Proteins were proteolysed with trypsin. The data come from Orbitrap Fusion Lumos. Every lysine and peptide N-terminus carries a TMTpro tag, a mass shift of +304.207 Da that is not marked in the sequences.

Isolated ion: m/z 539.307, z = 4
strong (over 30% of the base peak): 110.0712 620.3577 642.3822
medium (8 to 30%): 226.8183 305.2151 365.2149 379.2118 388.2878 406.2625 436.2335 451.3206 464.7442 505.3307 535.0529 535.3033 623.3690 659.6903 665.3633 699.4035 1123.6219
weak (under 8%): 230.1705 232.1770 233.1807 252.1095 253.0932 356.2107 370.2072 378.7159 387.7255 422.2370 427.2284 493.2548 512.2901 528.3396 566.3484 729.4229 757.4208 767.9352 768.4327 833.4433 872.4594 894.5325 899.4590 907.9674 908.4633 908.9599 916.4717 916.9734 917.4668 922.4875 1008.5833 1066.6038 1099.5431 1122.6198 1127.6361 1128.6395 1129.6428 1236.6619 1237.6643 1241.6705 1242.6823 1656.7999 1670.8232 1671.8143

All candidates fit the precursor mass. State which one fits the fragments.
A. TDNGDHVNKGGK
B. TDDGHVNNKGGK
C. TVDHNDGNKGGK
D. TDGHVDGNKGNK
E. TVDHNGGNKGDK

E

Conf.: 0.99
Fragment annotation: 110.0712 imm. H, 252.1095 internal HN, 253.0932 internal DH, 305.2151 whole tag, 370.2072 b4-H2O²⁺, 379.2118 b4²⁺, 406.2625 b1, 427.2284 b5-H2O²⁺, 436.2335 b5²⁺, 451.3206 y1, 464.7442 b6²⁺, 493.2548 b7²⁺, 505.3307 b2, 512.2901 y9³⁺, 528.3396 y4²⁺, 535.0529 parent-NH3⁴⁺, 535.3033 parent-NH3⁴⁺+i, 566.3484 y2, 620.3577 b3, 623.3690 y3, 642.3822 y7²⁺, 699.4035 y8²⁺, 729.4229 a4, 757.4208 b4, 767.9352 y9²⁺, 768.4327 y9²⁺+i, 1099.5431 b8